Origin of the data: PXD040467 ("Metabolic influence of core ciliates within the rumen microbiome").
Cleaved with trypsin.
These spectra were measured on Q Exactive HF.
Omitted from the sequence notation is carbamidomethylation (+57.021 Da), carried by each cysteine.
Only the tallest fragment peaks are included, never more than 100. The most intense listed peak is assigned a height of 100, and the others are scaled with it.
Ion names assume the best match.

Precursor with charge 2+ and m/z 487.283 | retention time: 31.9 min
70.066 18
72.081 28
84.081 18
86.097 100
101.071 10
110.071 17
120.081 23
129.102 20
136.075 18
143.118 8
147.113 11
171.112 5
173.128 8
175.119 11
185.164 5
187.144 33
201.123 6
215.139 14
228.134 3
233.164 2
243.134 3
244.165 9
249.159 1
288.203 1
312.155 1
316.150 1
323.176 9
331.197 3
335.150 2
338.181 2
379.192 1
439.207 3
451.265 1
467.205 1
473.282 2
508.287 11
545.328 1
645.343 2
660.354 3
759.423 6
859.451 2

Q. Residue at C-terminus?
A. That is lysine (K).

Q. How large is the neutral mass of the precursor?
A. It comes to 972.551 Da, via (m/z − 1.00728) × 2.

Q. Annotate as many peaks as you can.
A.
| m/z | ion |
|---|---|
| 147.113 | y_1+ +K |
| 244.165 | y_2+ +P |
| 331.197 | y_3+ +S |
| 545.328 | y_5+ +TL |
| 660.354 | y_6+ +D |
| 759.423 | y_7+ +V |
| 215.139 | b_2+ +TL |
| 129.102 | y_1-H2O+ |
| 187.144 | a_2+ |
| 173.128 | LS-CO internal |
| 201.123 | LS internal |
| 316.150 | VDT internal |
| 70.066 | imm(P) |
| 72.081 | imm(V) |
| 84.081 | imm(K-NH3) |
| 86.097 | imm(L/I) |

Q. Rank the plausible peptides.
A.
* TLVDTLSPK (confidence 99%)

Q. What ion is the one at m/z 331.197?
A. The peak at m/z 331.197 belongs to y_3+, i.e. the last 3 residues (SPK), charge 1+.